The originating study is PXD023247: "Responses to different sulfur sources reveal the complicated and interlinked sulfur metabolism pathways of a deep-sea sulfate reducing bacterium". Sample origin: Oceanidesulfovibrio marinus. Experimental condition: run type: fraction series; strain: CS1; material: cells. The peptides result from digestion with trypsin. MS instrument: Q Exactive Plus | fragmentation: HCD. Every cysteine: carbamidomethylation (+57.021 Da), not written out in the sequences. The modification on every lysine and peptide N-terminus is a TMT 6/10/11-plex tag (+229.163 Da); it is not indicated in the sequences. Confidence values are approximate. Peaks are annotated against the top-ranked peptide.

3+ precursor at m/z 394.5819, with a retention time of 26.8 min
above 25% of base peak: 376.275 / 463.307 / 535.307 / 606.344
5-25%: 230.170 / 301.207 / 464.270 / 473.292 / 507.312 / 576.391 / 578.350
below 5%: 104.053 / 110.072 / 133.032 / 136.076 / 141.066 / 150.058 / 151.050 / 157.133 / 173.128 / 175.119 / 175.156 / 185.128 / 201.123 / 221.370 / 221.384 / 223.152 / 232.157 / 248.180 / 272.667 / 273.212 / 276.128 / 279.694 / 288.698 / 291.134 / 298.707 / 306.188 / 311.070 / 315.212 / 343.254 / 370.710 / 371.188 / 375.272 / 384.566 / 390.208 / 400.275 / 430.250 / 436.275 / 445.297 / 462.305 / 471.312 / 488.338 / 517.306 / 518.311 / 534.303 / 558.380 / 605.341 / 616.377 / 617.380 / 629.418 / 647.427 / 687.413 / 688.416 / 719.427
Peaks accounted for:
376.28 y1 +K
463.31 y2 +S
232.16 y2 2+
576.39 y3 +L
288.70 y3 2+
647.43 y4 +A
301.21 b1 +A
464.27 b2 +Y
535.31 b3 +A
606.34 b4 +A
719.43 b5 +L
445.30 y2-H2O
223.15 y2-H2O 2+
558.38 y3-H2O
279.69 y3-H2O 2+
629.42 y4-H2O
315.21 y4-H2O 2+
273.21 a1
436.28 a2
507.31 a3
578.35 a4
157.13 int AL-CO
173.13 int LS-CO
185.13 int AL
201.12 int LS
136.08 imm(Y)
230.17 whole tag
Suggested sequence: AYAALSK, 99%
Modifications: only the fixed ones; Chemical formula: C49[13C]8H94N10[15N]2O14; Monoisotopic mass: 1180.7222 Da; Error: +1.5 ppm; Matched intensity: 85%; Backbone bonds with an ion: 6 of 6; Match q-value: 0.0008; From protein: Dinitrogenase iron-molybdenum cofactor biosynthesis protein (DQK91_17270, A0A6P1ZC03); Species: Oceanidesulfovibrio marinus; Precursor neutral mass: 1180.724 Da; Residues the ladder does not order: none